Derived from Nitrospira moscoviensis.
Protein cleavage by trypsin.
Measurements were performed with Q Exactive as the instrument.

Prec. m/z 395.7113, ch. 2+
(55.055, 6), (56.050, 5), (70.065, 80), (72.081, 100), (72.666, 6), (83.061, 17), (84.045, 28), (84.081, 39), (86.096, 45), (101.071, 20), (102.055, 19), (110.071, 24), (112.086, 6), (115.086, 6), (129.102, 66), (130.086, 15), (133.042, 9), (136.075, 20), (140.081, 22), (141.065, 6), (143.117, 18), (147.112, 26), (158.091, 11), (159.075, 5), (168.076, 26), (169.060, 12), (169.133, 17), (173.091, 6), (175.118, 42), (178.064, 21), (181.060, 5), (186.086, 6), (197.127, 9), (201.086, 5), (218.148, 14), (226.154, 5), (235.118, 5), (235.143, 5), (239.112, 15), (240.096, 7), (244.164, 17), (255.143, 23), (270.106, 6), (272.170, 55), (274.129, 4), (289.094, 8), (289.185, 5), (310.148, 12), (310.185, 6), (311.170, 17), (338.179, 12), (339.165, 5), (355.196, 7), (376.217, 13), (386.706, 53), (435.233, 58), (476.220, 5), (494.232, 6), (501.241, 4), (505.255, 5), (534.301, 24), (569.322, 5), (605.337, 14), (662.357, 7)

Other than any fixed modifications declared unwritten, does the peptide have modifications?
No, none to report.

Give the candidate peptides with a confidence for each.
QGAVYPR, 99%

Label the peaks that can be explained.
mz,ion
175.118,y1
272.170,y2
435.233,y3
534.301,y4
605.337,y5
662.357,y6
186.086,b2
255.143,y2-NH3
168.076,b2-H2O
169.060,b2-NH3
239.112,b3-H2O
240.096,b3-NH3
338.179,b4-H2O
339.165,b4-NH3
501.241,b5-H2O
101.071,a1
158.091,a2
386.706,prec-H2O 2+
70.065,imm(P)
72.081,imm(V)
84.045,imm(Q-NH3)
112.086,imm(R-NH3)
136.075,imm(Y)
Looks chimeric with: ATHPSLAESAAK (3+), giving y1 147.112, b2 173.091, y2 218.148, y3 289.185, b3 310.148, y4 376.217, b5 494.232, y5 505.255